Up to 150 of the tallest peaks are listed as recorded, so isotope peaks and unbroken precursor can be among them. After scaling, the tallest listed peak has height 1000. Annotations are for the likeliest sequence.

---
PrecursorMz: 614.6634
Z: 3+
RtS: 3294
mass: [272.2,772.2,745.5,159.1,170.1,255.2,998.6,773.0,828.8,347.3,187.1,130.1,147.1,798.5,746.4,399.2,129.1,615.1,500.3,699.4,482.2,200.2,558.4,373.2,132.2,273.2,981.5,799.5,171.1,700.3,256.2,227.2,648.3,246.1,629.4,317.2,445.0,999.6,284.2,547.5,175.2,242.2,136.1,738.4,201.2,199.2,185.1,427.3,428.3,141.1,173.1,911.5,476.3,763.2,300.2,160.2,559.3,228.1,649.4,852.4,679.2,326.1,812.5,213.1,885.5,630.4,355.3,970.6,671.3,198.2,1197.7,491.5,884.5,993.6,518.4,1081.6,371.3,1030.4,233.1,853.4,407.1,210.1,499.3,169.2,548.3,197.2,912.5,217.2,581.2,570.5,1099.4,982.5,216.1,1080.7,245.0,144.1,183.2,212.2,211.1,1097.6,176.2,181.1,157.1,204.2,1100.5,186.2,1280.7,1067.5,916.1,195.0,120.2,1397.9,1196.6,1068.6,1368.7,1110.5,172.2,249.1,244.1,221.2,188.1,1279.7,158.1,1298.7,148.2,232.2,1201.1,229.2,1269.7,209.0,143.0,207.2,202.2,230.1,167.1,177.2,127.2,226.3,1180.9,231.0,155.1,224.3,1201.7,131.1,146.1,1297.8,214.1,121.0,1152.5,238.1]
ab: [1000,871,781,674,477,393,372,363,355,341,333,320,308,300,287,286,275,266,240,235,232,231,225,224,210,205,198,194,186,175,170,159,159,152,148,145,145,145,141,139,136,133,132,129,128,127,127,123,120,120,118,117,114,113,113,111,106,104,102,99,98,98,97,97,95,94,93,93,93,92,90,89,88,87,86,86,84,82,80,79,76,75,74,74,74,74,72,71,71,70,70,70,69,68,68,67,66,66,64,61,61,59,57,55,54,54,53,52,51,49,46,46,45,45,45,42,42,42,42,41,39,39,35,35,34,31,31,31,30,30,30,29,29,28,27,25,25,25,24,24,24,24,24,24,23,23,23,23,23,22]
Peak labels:
  129.1 y1-18
  130.1 y1-17
  147.1 y1
  159.1 W immonium
  246.1 y2
  272.2 a2
  300.2 b2
  347.3 y3
  371.3 b3
  476.3 y4
  547.5 y5
  648.3 y6
  679.2 y12^2+
  738.4 b6-17
  745.5 y7
  746.4 y7 13C
  772.2 y14^2+
  828.8 y15^2+
  852.4 b7-17
  998.6 b8
  999.6 b8 13C
  1097.6 b9
Candidates, best first:
1. WIADRINEVPTAETVK: near certain, 99%
Modifications: none; Elemental formula: C82H132N22O26; Theoretical neutral mass: 1840.9683 Da; Mass error: +0.0 ppm; Bonds covered: 12 of 15; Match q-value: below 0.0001; Protein: Threonine--tRNA ligase (thrS, A0QWG2); Residues: 664-679; Measured neutral mass: 1840.968 Da; Order taken from the database: R5-E8

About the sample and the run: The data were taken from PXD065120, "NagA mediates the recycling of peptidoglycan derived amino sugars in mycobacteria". The sample was sourced from Mycolicibacterium smegmatis. The sample: material: whole cells; medium: Middlebrook 7H9; time: mid-exponential phase (OD600 0.8); genotype: wild type. Digested with trypsin. Instrument | Orbitrap Fusion. Expect fragment mass errors of up to 0.5 m/z.